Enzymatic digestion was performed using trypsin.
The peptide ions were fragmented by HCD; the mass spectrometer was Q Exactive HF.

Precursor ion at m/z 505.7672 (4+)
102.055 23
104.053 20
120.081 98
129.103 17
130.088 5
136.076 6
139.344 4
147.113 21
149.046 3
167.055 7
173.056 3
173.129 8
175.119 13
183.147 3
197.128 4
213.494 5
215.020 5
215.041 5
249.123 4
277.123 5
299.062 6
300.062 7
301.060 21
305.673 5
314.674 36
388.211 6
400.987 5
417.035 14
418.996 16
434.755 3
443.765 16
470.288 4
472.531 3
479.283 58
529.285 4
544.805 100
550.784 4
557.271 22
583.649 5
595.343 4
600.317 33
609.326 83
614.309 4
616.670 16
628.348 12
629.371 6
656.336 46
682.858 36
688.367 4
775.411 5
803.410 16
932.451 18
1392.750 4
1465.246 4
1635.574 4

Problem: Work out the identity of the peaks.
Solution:
102.055 immonium E
104.053 immonium M
120.081 immonium F
173.056 b(2)+
175.119 y(1)+
434.755 y(8)-H2O++
443.765 y(8)++
479.283 y(9)++
544.805 y(10)++
557.271 b(5)+
583.649 y(15)+++
600.317 y(11)-H2O++
609.326 y(11)++
616.670 y(16)+++
629.371 y(6)+
656.336 b(6)+
682.858 y(12)++
775.411 a(7)+
803.410 b(7)+
932.451 b(8)+

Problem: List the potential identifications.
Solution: DGVREVFEMATRAALQAR (0.99)

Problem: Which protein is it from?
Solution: Transforming protein RhoA (Rhoa, Q9QUI0), residues 165 to 182.

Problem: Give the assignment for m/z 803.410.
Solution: The peak at m/z 803.410 comes from b(7)+, that is, the first 7 residues (DGVREVF), charge 1+.